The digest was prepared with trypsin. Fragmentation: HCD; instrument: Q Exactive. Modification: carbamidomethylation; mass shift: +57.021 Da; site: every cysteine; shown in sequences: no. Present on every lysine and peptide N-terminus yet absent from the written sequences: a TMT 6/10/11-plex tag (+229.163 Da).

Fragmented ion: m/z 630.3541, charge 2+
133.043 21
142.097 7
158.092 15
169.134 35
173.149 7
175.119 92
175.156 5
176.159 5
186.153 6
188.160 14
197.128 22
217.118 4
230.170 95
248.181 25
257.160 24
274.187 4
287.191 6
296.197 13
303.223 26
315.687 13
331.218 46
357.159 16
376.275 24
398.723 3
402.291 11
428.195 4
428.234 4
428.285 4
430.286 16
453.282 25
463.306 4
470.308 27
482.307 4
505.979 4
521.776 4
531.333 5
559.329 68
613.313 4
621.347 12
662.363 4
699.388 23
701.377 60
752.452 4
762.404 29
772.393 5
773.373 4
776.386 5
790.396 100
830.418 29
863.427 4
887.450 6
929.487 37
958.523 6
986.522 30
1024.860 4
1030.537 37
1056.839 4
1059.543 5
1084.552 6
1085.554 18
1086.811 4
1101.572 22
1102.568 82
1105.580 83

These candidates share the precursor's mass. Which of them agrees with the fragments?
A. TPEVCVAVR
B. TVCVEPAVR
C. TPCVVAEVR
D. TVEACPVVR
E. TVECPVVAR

Result: D, TVEACPVVR.

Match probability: 99%
Assigned peaks: 133.043 -> Imm-C(cam), 158.092 -> y(1)-NH3, 169.134 -> internal PV-CO, 175.119 -> y(1), 197.128 -> internal PV, 230.170 -> whole tag, 257.160 -> y(2)-NH3, 274.187 -> y(2), 296.197 -> internal PVV, 303.223 -> a(1), 331.218 -> b(1), 357.159 -> internal CPV, 402.291 -> a(2), 428.195 -> internal ACPV, 430.286 -> b(2), 453.282 -> y(4)-NH3, 470.308 -> y(4), 531.333 -> a(3), 559.329 -> b(3), 613.313 -> y(5)-NH3, 621.347 -> precursor-H2O^2, 701.377 -> y(6), 762.404 -> a(5), 772.393 -> b(5)-H2O, 790.396 -> b(5), 830.418 -> y(7), 887.450 -> b(6), 929.487 -> y(8), 958.523 -> a(7), 986.522 -> b(7)